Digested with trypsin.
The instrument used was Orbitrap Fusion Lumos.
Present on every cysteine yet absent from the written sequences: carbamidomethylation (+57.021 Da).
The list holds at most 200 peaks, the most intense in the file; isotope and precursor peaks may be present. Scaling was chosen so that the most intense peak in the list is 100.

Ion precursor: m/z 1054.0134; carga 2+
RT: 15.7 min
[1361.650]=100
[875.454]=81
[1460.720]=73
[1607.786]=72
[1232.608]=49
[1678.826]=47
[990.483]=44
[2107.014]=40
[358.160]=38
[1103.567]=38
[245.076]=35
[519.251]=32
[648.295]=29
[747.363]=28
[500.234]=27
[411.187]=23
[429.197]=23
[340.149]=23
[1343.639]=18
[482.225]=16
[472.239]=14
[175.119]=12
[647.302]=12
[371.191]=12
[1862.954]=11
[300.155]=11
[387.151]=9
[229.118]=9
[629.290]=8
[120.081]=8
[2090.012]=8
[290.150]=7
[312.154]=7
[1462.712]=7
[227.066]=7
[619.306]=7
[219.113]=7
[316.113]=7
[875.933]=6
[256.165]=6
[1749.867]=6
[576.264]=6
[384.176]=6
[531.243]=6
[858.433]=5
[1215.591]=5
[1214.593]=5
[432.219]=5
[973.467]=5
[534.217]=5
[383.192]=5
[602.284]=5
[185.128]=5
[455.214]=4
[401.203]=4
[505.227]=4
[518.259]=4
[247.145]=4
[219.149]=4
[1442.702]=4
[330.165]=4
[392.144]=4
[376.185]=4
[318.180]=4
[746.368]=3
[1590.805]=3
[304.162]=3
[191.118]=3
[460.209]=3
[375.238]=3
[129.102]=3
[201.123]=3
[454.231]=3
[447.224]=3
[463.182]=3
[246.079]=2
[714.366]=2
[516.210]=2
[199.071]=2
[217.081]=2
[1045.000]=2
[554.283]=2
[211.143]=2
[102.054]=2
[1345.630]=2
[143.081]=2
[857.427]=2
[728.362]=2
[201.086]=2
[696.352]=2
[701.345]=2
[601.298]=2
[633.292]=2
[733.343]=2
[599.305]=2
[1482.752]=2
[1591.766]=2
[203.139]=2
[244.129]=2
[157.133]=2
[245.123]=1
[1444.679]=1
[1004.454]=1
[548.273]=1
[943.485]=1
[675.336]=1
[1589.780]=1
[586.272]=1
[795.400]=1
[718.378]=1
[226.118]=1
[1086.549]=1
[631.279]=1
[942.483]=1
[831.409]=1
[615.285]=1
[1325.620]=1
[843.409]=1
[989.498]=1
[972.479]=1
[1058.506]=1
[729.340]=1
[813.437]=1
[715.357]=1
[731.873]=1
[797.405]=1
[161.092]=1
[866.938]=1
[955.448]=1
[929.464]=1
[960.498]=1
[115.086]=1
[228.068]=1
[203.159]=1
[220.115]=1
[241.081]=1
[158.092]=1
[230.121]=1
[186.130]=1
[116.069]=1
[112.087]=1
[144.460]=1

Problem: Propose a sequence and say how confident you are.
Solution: EDLAAFVEELDKVESQER 0.99

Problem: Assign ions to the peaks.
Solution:
175.119 → y1
304.162 → y2
432.219 → y3
519.251 → y4
648.295 → y5
747.363 → y6
875.454 → y7
990.483 → y8
1103.567 → y9
1232.608 → y10
1361.650 → y11
1460.720 → y12
1607.786 → y13
1678.826 → y14
1749.867 → y15
1862.954 → y16
989.498 → y17²⁺
245.076 → b2
358.160 → b3
429.197 → b4
500.234 → b5
647.302 → b6
746.368 → b7
1004.454 → b9
158.092 → y1-NH3
858.433 → y7-NH3
972.479 → y8-H2O
1086.549 → y9-NH3
1214.593 → y10-H2O
1215.591 → y10-NH3
1589.780 → y13-H2O
831.409 → y14-NH3²⁺
227.066 → b2-H2O
340.149 → b3-H2O
411.187 → b4-H2O
482.225 → b5-H2O
629.290 → b6-H2O
728.362 → b7-H2O
1343.639 → b12-NH3
1442.702 → b13-NH3
102.054 → a1
217.081 → a2
330.165 → a3
401.203 → a4
472.239 → a5
619.306 → a6
718.378 → a7
1045.000 → parent-H2O²⁺
2107.014 → parent
115.086 → AA-CO internal
143.081 → AA internal
157.133 → LA-CO internal
185.128 → LA internal
191.118 → AF-CO internal
201.123 → DL-CO internal
219.113 → AF internal
219.149 → FV-CO internal
229.118 → DL internal
244.129 → DK internal
247.145 → FV internal
256.165 → LAA internal
290.150 → AAF internal
300.155 → DLA internal
318.180 → AFV internal
371.191 → DLAA internal
376.185 → FVE internal
447.224 → AFVE internal
505.227 → FVEE internal
112.087 → immonium R-NH3
120.081 → immonium F
186.130 → LA internal+i
220.115 → AF internal+i
228.068 → b2-H2O+i
230.121 → DL internal+i
246.079 → b2+i

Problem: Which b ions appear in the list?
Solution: b2, b3, b4, b5, b6, b7 and b9.

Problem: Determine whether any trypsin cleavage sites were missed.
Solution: The sequence shows 1: after K12.

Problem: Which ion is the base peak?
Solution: What appears at m/z 1361.650 is y11, namely the last 11 residues (EELDKVESQER), charge 1+.

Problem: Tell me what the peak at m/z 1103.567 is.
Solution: The ion y9 accounts for m/z 1103.567: the last 9 residues (LDKVESQER), charge 1+.